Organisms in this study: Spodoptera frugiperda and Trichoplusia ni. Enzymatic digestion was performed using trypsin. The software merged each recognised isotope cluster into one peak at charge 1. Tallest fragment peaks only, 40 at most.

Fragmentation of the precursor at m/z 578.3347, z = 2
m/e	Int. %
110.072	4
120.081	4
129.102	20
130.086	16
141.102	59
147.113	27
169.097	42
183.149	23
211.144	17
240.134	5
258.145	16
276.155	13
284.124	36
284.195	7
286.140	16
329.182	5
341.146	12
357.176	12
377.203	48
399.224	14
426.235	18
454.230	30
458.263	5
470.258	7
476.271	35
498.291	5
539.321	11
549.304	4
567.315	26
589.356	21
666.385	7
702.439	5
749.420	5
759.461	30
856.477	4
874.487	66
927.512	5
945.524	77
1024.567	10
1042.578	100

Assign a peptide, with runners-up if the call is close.
IPADGLIVTEK [99%]

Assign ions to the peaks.
147.113: y1, 276.155: y2, 377.203: y3, 476.271: y4, 589.356: y5, 702.439: y6, 759.461: y7, 874.487: y8, 945.524: y9, 1042.578: y10, 211.144: b2, 454.230: b5, 567.315: b6, 129.102: y1-H2O, 130.086: y1-NH3, 258.145: y2-H2O, 458.263: y4-H2O, 856.477: y8-H2O, 927.512: y9-H2O, 1024.567: y10-H2O, 549.304: b6-H2O, 183.149: a2, 426.235: a5, 539.321: a6, 141.102: internal PA-CO, 169.097: internal PA, 284.124: internal PAD, 284.195: internal GLI, 286.140: internal DGL, 341.146: internal PADG, 357.176: internal ADGL, 399.224: internal DGLI